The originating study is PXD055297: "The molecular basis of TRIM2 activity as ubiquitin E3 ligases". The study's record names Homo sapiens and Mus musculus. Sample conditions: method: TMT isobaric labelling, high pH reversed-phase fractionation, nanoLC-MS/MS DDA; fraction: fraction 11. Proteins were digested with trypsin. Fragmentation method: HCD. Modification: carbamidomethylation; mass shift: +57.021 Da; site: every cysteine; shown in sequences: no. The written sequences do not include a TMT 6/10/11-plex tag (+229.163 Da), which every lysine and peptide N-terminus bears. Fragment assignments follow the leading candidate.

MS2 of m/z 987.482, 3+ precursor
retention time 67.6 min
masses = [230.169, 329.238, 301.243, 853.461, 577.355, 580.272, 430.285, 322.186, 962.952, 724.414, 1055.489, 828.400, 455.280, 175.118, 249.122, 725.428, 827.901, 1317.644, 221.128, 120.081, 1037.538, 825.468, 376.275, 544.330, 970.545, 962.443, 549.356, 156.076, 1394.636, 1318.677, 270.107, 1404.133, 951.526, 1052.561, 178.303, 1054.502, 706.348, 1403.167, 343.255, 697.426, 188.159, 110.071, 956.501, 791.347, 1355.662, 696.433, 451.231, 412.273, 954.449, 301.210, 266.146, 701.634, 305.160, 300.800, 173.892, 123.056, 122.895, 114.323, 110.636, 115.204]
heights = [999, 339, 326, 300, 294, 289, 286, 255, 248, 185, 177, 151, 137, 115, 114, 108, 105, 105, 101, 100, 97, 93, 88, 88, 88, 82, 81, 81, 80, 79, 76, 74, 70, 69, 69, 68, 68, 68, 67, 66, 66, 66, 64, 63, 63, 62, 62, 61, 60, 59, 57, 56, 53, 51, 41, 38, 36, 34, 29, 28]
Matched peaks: y(1) +R 175.118, y(2) +F 322.186, y(3) +E 451.231, y(4) +E 580.272, y(6) +KD 1052.561, y(10)^2 706.348, y(12)^2 +EN 827.901, y(15)^2 +PGD 962.443, y(17)^2 +PS 1054.502, b(1) +V 329.238, b(2) +T 430.285, b(3) +F 577.355, b(4) +F 724.414, b(5) +E 853.461, b(7) +PS 1037.538, y(2)-17 305.160, b(2)-18 412.273, a(1) 301.243, a(3) 549.356, a(5) 825.468, int. TF-28 221.128, int. TF 249.122, int. PGD 270.107, Imm-F 120.081, cleaved tag 230.169, y(12)^2+i 828.400
Putative peptide: VTFFEPSPGDENGTSNKDEEFR
Posterior probability: 0.99
Mods: only the fixed ones
Bonds covered: 13 of 21
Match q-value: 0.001
Protein: Double-stranded RNA-binding protein Staufen homolog 1 (Stau1, Q9Z108)
Measured neutral mass: 2959.424 Da